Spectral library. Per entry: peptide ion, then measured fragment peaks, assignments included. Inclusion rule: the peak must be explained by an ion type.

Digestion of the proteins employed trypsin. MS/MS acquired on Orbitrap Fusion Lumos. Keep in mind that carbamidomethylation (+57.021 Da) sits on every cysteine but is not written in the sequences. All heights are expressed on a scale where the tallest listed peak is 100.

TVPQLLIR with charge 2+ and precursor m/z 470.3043
101.071, 7 imm(Q)
173.129, 76 a2
175.120, 22 y1
197.130, 9 VP internal
198.126, 7 PQ-CO internal
201.124, 15 b2
226.120, 23 PQ internal
339.206, 9 PQL internal
361.734, 18 y6-NH3++
370.248, 53 y6++
401.290, 11 y3
514.373, 40 y4
625.409, 8 y5-NH3
642.433, 34 y5
739.486, 100 y6
Chance of being right: 99%

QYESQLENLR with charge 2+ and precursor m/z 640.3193
136.076, 30 imm(Y)
175.119, 22 y1
264.135, 30 a2
274.120, 18 b2-H2O
275.104, 19 b2-NH3
292.130, 11 b2
402.248, 20 y3
403.161, 11 b3-H2O
404.147, 14 b3-NH3
531.289, 39 y4
631.315, 100 prec-H2O++
644.375, 50 y5
755.409, 20 y6-NH3
772.433, 28 y6
859.463, 69 y7
970.498, 12 y8-H2O
988.505, 79 y8
1151.565, 15 y9
Chance of being right: 99%

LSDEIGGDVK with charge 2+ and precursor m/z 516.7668
102.055, 16 imm(E)
129.102, 33 y1-H2O
130.087, 17 y1-NH3
147.113, 39 y1
173.129, 52 a2
201.124, 49 b2
246.182, 39 y2
343.163, 17 IGGD internal
475.253, 51 y5
588.338, 81 y6
717.379, 29 y7
832.408, 72 y8
919.440, 100 y9
Chance of being right: 99%